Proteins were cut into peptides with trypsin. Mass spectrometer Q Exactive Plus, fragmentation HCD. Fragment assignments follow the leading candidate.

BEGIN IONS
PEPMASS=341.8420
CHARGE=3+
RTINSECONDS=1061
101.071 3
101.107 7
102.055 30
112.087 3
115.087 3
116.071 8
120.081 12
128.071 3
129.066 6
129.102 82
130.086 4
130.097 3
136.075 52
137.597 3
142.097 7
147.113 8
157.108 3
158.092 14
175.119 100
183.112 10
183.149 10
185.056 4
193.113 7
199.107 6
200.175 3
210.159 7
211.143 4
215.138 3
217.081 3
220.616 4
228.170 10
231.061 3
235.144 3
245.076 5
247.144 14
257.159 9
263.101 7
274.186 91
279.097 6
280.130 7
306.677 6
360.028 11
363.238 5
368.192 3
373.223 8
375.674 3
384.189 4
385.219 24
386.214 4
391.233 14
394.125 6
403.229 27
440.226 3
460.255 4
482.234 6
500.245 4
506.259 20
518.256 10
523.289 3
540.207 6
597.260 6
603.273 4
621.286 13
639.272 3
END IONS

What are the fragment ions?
[(175.119, "y1+ +R"), (274.186, "y2+ +V"), (137.597, "y2++"), (403.229, "y3+ +E"), (518.256, "y4+ +D"), (506.259, "b5+"), (621.286, "b6+ +D"), (157.108, "y1-H2O+"), (158.092, "y1-NH3+"), (257.159, "y2-NH3+"), (385.219, "y3-H2O+"), (193.113, "y3-H2O++"), (500.245, "y4-H2O+"), (183.112, "b2-H2O+"), (603.273, "b6-H2O+"), (217.081, "int(DE-CO)"), (245.076, "int(DE)"), (263.101, "int(FD)"), (102.055, "imm E"), (112.087, "imm R-NH3"), (120.081, "imm F")]

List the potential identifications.
SIASFDEVR [95%]

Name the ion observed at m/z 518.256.
m/z 518.256 is assigned as y4+, that is, the last 4 residues (DEVR), charge 1+.